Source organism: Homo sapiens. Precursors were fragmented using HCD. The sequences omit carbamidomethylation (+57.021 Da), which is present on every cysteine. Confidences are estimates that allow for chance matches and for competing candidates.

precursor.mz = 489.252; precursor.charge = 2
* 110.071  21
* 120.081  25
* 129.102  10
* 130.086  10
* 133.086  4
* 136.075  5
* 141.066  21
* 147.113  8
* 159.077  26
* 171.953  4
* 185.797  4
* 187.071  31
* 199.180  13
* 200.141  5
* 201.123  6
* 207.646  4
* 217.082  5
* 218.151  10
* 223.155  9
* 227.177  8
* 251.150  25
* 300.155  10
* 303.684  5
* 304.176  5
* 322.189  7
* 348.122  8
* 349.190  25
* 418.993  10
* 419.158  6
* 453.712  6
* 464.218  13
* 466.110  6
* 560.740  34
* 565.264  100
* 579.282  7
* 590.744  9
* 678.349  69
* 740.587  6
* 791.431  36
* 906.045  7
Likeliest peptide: GEIITDMAK
Posterior probability: 0.99
Modifications: none; Intensity explained: 64%; Protein match: Serine/threonine-protein kinase VRK1 (VRK1, Q99986); Neutral mass: 976.489 Da
Ions assigned: 129.102 = y1-H2O, 130.086 = y1-NH3, 147.113 = y1, 159.077 = a2, 187.071 = b2, 199.180 = internal-II-CO, 200.141 = y2-H2O, 201.123 = y2-NH3, 217.082 = internal-TD, 218.151 = y2, 227.177 = internal-II, 300.155 = b3, 348.122 = internal-TDM, 349.190 = y3, 419.158 = internal-TDMA, 464.218 = y4, 565.264 = y5, 678.349 = y6, 791.431 = y7